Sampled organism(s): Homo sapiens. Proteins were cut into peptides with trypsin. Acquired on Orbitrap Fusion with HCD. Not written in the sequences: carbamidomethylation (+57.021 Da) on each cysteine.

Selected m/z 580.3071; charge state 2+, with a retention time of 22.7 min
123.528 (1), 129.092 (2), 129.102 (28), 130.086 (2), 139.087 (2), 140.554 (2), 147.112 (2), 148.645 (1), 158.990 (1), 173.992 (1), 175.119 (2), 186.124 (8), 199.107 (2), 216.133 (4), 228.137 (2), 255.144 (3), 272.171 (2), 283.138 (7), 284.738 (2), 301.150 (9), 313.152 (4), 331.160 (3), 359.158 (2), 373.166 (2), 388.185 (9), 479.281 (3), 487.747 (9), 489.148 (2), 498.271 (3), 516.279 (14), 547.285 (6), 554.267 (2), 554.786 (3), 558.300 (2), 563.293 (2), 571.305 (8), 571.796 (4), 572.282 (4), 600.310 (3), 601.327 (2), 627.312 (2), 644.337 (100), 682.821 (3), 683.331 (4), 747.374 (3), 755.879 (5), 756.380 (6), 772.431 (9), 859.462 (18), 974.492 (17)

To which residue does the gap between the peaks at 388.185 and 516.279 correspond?
The separation is 128.094, consistent with lysine (K) at residue mass 128.095.

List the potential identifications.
{"GKDSKPSSTPR": 0.99}

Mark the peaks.
644.337 -> y6, 859.462 -> y8, 974.492 -> y9, 516.279 -> b5, 772.431 -> y7, 301.150 -> b3, 388.185 -> b4, 487.747 -> y9++, 571.305 -> prec-H2O++, 186.124 -> b2, 283.138 -> b3-H2O, 547.285 -> y5, 571.796 -> prec-NH3++, 313.152 -> int. KDS-H2O, 216.133 -> int. SK, 683.331 -> b7-NH3, 255.144 -> y2-NH3, 331.160 -> int. KDS, 498.271 -> b5-H2O, 272.171 -> y2, 175.119 -> y1, 199.107 -> int. TP, 627.312 -> y6-NH3

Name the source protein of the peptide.
Nucleophosmin (NPM1, P06748), residues 211 to 221.

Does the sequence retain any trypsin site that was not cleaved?
The count is 1, after K2.